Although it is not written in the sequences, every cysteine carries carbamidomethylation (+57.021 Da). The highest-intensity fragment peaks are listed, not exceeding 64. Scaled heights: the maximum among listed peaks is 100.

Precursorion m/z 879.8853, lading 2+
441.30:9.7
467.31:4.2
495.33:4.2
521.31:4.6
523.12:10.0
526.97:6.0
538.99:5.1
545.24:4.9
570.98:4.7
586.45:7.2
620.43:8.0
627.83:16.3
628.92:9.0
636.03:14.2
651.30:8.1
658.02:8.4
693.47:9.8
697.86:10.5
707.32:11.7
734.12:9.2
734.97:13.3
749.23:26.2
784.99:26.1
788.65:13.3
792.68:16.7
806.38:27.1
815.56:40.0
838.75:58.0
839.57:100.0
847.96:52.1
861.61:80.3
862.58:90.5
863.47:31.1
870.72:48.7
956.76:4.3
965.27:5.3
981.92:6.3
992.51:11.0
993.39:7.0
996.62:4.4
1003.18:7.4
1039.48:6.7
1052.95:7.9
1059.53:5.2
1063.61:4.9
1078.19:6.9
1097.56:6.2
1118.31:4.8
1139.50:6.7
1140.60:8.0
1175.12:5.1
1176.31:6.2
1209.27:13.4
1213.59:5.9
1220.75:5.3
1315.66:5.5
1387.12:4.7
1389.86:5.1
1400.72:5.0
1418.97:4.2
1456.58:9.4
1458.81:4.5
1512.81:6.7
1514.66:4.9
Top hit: (+42.01)-FNADEFEDM(+15.99)VAEKR
Confidence: 25%
Not ruled out: none in contention
Observed mass: 1757.756 Da
Annotation: 870.72 prec-H2O^2, 749.23 b6-NH3 or y6, 992.51 b8-H2O, 1456.58 b12, 1140.60 y9, 1139.50 b9-H2O, 570.98 y9^2

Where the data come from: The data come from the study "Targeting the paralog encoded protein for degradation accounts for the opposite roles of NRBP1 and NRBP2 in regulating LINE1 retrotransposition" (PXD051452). Species: Homo sapiens. Recorded for this sample: strain: MCF-7; material: cells; extract: immunoprecipitate, in-gel trypsin digest. Digestion enzyme: trypsin. MS2 resolution: low (0.5 m/z tolerance).